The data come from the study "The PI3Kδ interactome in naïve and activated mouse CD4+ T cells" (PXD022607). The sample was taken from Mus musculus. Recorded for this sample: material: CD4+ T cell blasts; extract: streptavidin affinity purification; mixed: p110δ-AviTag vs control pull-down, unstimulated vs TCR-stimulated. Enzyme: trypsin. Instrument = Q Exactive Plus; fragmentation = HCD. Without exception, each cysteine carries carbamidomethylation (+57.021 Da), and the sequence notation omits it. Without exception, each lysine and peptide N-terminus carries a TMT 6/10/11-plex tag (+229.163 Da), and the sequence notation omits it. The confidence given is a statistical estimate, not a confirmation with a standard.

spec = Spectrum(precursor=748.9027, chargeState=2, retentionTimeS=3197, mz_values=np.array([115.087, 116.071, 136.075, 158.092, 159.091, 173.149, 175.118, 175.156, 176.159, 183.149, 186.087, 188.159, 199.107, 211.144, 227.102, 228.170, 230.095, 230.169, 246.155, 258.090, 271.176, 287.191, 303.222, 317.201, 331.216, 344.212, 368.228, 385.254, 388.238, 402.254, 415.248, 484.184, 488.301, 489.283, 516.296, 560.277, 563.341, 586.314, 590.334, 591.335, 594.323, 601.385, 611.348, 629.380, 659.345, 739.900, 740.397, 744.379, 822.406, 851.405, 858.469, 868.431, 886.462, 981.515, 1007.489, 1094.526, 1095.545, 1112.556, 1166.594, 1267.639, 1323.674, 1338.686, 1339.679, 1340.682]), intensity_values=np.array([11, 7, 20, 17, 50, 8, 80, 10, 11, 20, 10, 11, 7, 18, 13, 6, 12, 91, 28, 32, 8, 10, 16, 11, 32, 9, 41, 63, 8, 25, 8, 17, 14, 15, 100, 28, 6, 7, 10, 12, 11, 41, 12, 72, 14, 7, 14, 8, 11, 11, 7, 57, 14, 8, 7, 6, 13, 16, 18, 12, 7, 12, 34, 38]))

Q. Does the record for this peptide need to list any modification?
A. None.

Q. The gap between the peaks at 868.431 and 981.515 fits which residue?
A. gap=113.084; residue=leucine or isoleucine (L/I); residue mass=113.084

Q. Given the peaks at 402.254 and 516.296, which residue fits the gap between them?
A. Observed difference: 114.042. Matching residue: asparagine (N). Residue mass: 114.043.

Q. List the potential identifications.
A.
* TANIPCPEPIR (high, 99%)

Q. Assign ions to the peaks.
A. {"516.30": "b3", "230.17": "intact tag", "175.12": "y1", "629.38": "b4", "385.25": "y3", "868.43": "y7", "368.23": "y3-NH3", "601.39": "a4", "331.22": "b1", "258.09": "PC internal", "402.25": "b2", "183.15": "IP-CO internal", "1166.59": "y10", "211.14": "IP internal", "484.18": "PCPE internal", "158.09": "y1-NH3", "303.22": "a1", "1112.56": "b8", "886.46": "b6", "740.40": "p-NH3²⁺", "488.30": "a3", "227.10": "PE internal", "230.10": "PC-CO internal", "611.35": "y5", "851.41": "y7-NH3", "594.32": "y5-NH3", "186.09": "AN internal", "981.52": "y8", "271.18": "y2-NH3", "739.90": "p-H2O²⁺", "199.11": "PE-CO internal", "858.47": "a6"}

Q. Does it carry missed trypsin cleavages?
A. None present.

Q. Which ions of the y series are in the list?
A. y1, y3, y5, y7, y8 and y10.